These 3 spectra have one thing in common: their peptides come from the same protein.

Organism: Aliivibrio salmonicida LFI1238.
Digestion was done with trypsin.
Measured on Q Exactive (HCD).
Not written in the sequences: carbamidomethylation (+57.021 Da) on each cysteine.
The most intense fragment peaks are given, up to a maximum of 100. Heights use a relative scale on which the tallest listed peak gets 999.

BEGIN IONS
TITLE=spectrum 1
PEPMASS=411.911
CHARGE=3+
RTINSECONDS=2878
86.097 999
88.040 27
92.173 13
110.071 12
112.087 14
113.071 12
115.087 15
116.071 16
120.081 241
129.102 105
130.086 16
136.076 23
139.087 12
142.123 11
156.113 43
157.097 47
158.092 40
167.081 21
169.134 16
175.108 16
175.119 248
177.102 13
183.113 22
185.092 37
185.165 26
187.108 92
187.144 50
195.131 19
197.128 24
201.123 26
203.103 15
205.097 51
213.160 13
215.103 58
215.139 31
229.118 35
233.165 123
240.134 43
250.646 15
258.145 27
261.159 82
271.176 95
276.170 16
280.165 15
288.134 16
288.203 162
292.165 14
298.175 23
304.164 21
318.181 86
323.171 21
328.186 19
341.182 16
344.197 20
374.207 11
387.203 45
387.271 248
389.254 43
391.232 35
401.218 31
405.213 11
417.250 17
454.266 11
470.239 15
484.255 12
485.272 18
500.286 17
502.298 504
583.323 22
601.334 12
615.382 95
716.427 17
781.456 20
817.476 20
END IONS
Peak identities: 86.10 L/I immonium, 88.04 D immonium, 112.09 R-NH3 immonium, 120.08 F immonium, 129.10 internal GV-CO, 157.10 internal GV, 158.09 y1-NH3, 175.11 internal TT-CO, 175.12 y1, 177.10 internal FG-CO, 183.11 internal VT-H2O, 185.09 internal TT-H2O, 185.17 internal VI-CO, 187.11 internal DV-CO, 187.14 internal TL-CO, 197.13 internal TL-H2O, 201.12 internal VT, 203.10 internal TT, 205.10 internal FG, 213.16 internal VI, 215.10 internal DV, 215.14 internal TL, 229.12 internal LD, 233.17 a2, 240.13 internal GVT-H2O, 258.15 internal GVT, 261.16 b2, 271.18 y2-NH3, 288.20 y2, 304.16 internal FGV, 318.18 b3, 328.19 internal LDV, 387.27 y3, 389.25 a4, 405.21 internal FGVT, 417.25 b4, 485.27 y4-NH3, 500.29 b5-H2O, 502.30 y4, 601.33 b6-H2O, 615.38 y5, 716.43 y6, 817.48 y7
Putative IDs: {"LFGVTTLDVIR": "firm, 99%"}

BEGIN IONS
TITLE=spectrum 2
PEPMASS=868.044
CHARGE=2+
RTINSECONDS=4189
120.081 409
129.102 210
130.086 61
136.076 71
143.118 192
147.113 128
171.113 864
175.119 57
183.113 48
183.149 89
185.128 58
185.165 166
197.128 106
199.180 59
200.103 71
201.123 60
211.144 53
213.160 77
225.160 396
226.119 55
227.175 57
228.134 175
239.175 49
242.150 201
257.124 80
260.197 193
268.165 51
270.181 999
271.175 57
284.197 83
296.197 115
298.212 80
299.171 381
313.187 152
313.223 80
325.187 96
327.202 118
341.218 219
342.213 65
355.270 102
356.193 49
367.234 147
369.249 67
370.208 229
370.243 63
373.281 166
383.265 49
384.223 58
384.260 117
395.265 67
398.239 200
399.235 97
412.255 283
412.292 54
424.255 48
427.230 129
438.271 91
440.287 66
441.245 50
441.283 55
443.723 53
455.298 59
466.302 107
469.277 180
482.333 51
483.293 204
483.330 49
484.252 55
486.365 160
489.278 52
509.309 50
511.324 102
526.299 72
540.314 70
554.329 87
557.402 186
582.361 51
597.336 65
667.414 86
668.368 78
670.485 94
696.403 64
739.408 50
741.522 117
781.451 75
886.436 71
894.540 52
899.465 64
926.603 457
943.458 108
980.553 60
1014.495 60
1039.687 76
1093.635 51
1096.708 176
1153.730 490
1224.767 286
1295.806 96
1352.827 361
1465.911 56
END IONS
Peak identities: 129.10 y1-H2O, 130.09 y1-NH3, 143.12 a2, 147.11 y1, 171.11 b2, 185.13 internal AL, 185.17 internal VI-CO, 199.18 internal LL-CO, 200.10 internal QA, 213.16 internal VI, 227.18 internal LL, 228.13 internal GGI, 242.15 internal IGA, 257.12 internal GQA, 260.20 y2, 270.18 b3, 284.20 internal AVI, 298.21 internal LAL, 299.17 internal IGQ, 313.19 internal QAL, 341.22 internal AVIG, 355.27 y3-H2O, 356.19 internal GIGQ, 369.25 internal ALAL, 370.21 internal IGQA, 373.28 y3, 383.27 b4, 384.22 internal QALA, 412.29 a5, 440.29 b5, 483.33 a6, 486.37 y4, 511.32 b6, 557.40 y5, 582.36 b7, 670.49 y6, 696.40 b9, 741.52 y7, 926.60 y9, 1039.69 y10, 1096.71 y11, 1153.73 y12, 1224.77 y13, 1295.81 y14, 1352.83 y15, 1465.91 y16
Putative IDs: {"VAVIGAAGGIGQALALLLK": "firm, 99%"}

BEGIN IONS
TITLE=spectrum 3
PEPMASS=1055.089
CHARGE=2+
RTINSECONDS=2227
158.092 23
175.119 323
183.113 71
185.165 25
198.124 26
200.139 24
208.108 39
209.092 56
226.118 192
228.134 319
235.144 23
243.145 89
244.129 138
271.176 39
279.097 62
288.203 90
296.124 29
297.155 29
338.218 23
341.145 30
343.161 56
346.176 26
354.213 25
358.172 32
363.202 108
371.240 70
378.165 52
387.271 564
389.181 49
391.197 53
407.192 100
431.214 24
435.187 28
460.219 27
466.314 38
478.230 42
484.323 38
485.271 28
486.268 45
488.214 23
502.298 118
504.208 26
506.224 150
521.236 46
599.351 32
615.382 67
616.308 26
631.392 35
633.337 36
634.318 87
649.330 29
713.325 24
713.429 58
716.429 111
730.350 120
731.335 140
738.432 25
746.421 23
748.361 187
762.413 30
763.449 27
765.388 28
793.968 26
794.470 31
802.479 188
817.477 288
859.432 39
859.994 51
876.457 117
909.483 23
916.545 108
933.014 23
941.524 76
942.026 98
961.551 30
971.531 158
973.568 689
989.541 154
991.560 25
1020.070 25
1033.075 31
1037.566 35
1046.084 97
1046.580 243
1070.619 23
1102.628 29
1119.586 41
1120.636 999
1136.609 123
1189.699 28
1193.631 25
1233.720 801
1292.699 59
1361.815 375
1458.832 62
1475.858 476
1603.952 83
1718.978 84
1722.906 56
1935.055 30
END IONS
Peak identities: 158.09 y1-NH3, 175.12 y1, 200.14 a3, 228.13 b3, 243.15 internal KN, 244.13 internal DK, 271.18 y2-NH3, 279.10 internal YD, 288.20 y2, 358.17 internal DKN, 363.20 a4, 371.24 internal KNK, 378.17 internal VYD, 387.27 y3, 391.20 b4, 407.19 internal YDK, 431.21 internal TTLD, 435.19 internal GVYD, 478.23 a5, 484.32 internal KNKL, 485.27 y4-NH3, 486.27 b9-H2O^2, 488.21 b5-H2O, 502.30 y4, 506.22 b5, 521.24 internal YDKN, 615.38 y5, 616.31 b6-H2O, 634.32 b6, 716.43 y6, 730.35 b7-H2O, 731.34 b7-NH3, 738.43 y13^2, 748.36 b7, 793.97 y14-NH3^2, 794.47 y14-NH3^2 M+1, 802.48 y14^2, 817.48 y7, 859.43 b8-NH3, 859.99 y15^2, 876.46 b8, 916.55 y8, 933.01 y16-NH3^2, 941.52 y16^2, 942.03 y16^2 M+1, 961.55 a9, 971.53 b9-H2O, 973.57 y9, 989.54 b9, 1046.08 p-H2O^2, 1046.58 p-NH3^2, 1102.63 y10-H2O, 1119.59 b10-NH3, 1120.64 y10, 1136.61 b10, 1193.63 b11, 1233.72 y11, 1292.70 b12, 1361.82 y12, 1458.83 y13-NH3, 1475.86 y13, 1603.95 y14, 1718.98 y15, 1722.91 b16, 1935.06 b18
Putative IDs: {"AGVYDKNKLFGVTTLDVIR": "firm, 99%"}

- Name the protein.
  Malate dehydrogenase (mdh, B6EL39).

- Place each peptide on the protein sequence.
  VAVIGAAGGIGQALALLLK (3-21), AGVYDKNKLFGVTTLDVIR (135-153), LFGVTTLDVIR (143-153).

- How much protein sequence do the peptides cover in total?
  covered=38; length=311 residues; coverage=12%